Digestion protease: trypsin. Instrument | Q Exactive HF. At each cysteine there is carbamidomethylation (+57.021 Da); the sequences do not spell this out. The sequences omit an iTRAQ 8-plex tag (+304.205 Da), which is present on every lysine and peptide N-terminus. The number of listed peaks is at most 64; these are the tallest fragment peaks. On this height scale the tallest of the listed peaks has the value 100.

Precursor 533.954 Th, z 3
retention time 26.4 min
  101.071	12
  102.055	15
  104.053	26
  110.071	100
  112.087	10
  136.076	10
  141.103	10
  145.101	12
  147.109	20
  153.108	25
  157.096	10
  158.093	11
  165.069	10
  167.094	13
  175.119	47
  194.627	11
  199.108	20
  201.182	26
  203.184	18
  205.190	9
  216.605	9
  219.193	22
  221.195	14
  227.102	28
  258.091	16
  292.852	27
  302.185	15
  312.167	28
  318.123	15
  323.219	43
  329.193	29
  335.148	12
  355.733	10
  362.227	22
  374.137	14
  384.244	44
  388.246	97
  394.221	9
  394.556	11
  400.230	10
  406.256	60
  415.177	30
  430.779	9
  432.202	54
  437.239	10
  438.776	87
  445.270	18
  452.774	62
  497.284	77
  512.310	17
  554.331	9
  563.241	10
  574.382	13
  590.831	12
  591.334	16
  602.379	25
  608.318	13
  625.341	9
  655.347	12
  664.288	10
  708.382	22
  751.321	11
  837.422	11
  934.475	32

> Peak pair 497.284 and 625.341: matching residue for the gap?
A difference of 128.057 is observed; it matches glutamine (Q), residue mass 128.059.

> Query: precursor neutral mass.
1598.840 Da [(m/z − 1.00728) × 3].

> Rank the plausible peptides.
TPVPEM(ox)QPAPGR
Reliability: very strong, 99%

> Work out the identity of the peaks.
imm(Q): 101.07
imm(E): 102.06
imm(M): 104.05
imm(R-NH3): 112.09
y_1-NH3+: 158.09
y_1+: 175.12
y_3-NH3+: 312.17
y_3+: 329.19
int. PEM(ox): 374.14
y_4+: 400.23
b_1+: 406.26
y_5+: 497.28
a_3+: 574.38
b_3+: 602.38
y_6-NH3+: 608.32
y_6+: 625.34
y_7-CH4SO+: 708.38
y_8-CH4SO+: 837.42
y_9-CH4SO+: 934.48

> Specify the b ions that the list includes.
b1 and b3.